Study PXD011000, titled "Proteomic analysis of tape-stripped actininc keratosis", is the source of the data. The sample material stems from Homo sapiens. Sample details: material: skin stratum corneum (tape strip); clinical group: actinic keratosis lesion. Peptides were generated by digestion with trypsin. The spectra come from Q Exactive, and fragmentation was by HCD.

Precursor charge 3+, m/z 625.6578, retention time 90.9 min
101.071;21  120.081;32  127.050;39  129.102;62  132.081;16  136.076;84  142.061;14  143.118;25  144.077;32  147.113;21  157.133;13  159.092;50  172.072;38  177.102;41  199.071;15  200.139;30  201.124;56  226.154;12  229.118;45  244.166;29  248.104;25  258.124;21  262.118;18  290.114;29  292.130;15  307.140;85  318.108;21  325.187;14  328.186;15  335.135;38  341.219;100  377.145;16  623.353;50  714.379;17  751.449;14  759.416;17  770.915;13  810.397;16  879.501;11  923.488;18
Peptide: [Carbamidomethyl]-NYLAWYQQKPGQPPK (0.85)
Mods: carbamidomethylation on the N-terminus
Molecular formula: C88H127N23O23
Mass error: +2.2 ppm
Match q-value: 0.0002
Species: Homo sapiens
Precursor neutral mass: 1873.952 Da
Residues whose order the peaks leave open: A4-Q7, P10-Q12
Annotation: y3 at 341.219 | a2 at 307.140 | Imm-Y at 136.076 | y1-H2O at 129.102 | Imm-W at 159.092 | y6 at 623.353 | b1 at 172.072 | b2 at 335.135 | a1 at 144.077 | y2 at 244.166 | b2-NH3 at 318.108 | int(AW) at 258.124 | y1 at 147.113 | Imm-Q at 101.071 | y12++ at 714.379 | int(YQ) at 292.130 | y7 at 751.449 | y13++ at 770.915 | y2-H2O at 226.154 | y8 at 879.501